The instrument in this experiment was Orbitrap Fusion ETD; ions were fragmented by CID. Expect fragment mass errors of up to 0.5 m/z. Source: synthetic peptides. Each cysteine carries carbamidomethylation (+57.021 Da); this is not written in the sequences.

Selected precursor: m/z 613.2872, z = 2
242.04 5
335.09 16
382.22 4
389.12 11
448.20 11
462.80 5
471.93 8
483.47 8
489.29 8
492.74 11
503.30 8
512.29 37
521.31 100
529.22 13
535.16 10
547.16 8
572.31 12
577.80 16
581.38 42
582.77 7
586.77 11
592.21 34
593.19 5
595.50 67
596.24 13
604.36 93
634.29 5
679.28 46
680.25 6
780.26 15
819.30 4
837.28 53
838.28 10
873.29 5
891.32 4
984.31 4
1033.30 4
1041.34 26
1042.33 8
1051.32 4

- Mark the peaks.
  242.04 = b3 | 335.09 = y2 | 389.12 = b4 | 448.20 = y3 | 492.74 = y9²⁺ | 512.29 = y10-H2O²⁺ | 521.31 = y10²⁺ | 529.22 = b6-H2O | 535.16 = y4 | 547.16 = b6 | 577.80 = y11²⁺ | 592.21 = y5 | 593.19 = y5 isotope | 604.36 = parent-H2O²⁺ | 634.29 = b7 | 679.28 = y6 | 680.25 = y6 isotope | 780.26 = y7 | 819.30 = y8-H2O | 837.28 = y8 | 838.28 = y8 isotope | 873.29 = b10-H2O | 891.32 = b10 | 984.31 = y9 | 1033.30 = b11-H2O | 1041.34 = y10 | 1042.33 = y10 isotope | 1051.32 = b11

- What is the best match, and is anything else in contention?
  ALGM(ox)GTSGSLCR
Conf.: 0.99
Next best: none

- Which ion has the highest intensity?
  mz=521.31; ion=y10²⁺; description=the last 10 residues (GMGTSGSLCR), charge 2+

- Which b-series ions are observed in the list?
  b3, b4, b6, b7, b10 and b11.